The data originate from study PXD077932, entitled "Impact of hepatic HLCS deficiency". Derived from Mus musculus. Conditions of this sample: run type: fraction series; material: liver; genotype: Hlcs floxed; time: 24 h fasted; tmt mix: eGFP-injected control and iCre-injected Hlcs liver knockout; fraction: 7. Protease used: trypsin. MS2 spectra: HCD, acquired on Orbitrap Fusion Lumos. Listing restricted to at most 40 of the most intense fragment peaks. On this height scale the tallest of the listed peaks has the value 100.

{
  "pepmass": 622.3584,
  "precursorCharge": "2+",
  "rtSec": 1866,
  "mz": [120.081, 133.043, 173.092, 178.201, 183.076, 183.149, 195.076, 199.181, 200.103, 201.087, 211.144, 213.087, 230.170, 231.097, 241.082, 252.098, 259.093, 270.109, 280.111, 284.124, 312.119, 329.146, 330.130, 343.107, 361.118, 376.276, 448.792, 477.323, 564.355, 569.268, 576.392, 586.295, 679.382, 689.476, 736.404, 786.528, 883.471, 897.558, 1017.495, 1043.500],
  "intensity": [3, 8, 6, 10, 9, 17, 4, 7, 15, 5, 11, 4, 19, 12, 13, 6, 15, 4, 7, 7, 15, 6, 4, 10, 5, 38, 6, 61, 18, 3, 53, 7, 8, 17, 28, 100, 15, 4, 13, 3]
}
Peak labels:
ion	m/z
y1 +K[TMT6plex]	376.276
y2 +T	477.323
y3 +V	576.392
y4 +I	689.476
y5 +P	786.528
b2 +EE	259.093
b3 +A	330.130
y6-NH3	897.558
y6-H2O++	448.792
b2-H2O	241.082
b3-H2O	312.119
a2	231.097
int. EA-CO	173.092
int. EA-H2O	183.076
int. PI-CO	183.149
int. AQ	200.103
int. EA	201.087
int. PI	211.144
int. EAQ	329.146
tag ion	230.170
Rank 1: EEAQPIVTK[TMT6plex], 99%
PTMs: a TMT 6/10/11-plex tag on K9 | Formula: C52[13C]4H95N12[15N]O18 | Precursor mass error: -0.0 ppm | Bond coverage: 7 of 8 | Observed mass: 1242.702 Da | Stretches of unproven order: none